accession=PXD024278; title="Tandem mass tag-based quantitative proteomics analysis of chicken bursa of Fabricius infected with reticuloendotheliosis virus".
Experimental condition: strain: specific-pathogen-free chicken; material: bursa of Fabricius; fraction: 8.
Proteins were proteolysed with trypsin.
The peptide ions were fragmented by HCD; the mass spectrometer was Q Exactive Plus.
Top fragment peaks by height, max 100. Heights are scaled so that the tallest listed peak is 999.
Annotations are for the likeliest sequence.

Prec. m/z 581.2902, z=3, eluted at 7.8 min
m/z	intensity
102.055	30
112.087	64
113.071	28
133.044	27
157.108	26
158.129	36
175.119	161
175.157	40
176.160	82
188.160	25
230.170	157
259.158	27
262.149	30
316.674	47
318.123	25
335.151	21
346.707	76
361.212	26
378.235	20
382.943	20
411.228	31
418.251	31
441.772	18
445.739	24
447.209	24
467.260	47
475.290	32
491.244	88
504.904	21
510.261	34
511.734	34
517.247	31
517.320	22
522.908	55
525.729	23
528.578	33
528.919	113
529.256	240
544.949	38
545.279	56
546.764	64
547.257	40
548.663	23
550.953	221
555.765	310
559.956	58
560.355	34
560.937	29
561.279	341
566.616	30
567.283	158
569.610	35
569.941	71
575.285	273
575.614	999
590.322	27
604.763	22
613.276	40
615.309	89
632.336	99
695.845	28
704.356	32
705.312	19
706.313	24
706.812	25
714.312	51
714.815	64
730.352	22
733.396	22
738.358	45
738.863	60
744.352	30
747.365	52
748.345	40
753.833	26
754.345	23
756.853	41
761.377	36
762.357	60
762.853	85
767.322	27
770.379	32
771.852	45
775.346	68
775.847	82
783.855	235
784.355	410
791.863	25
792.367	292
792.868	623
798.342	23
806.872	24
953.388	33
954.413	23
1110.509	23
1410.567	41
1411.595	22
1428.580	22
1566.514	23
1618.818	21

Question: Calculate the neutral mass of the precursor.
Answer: M = (m/z − 1.00728) × 3 = 1740.849 Da.

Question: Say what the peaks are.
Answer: {"175.119": "y1", "335.151": "y2", "346.707": "y3(2+)", "411.228": "y4(2+)", "491.244": "y5(2+)", "1110.509": "y6", "555.765": "y6(2+)", "613.276": "y7(2+)", "361.212": "b1", "517.320": "b2", "259.158": "b2(2+)", "632.336": "b3", "316.674": "b3(2+)", "761.377": "b4", "525.729": "b6(2+)", "704.356": "b7(2+)", "157.108": "y1-18", "318.123": "y2-17", "546.764": "y6-18(2+)", "547.257": "y6-17(2+)", "604.763": "y7-17(2+)", "615.309": "b3-17", "744.352": "b4-17", "695.845": "b7-17(2+)", "775.847": "b8-17(2+)", "575.285": "precursor-18(3+)", "575.614": "precursor-17(3+)", "102.055": "E immonium", "112.087": "R-17 immonium", "133.044": "C(cam) immonium", "230.170": "cleaved tag"}

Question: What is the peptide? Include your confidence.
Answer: (+229.16)-MRDEC(+57.02)EK(+229.16)C(+57.02)R
P(correct): 99%

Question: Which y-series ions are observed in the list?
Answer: y1, y2, y3, y4, y5, y6 and y7.

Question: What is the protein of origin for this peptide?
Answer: Clusterin (CLU, A0A8V0Y0J2), residues 351 to 359; number of other genes with the same peptide: 1.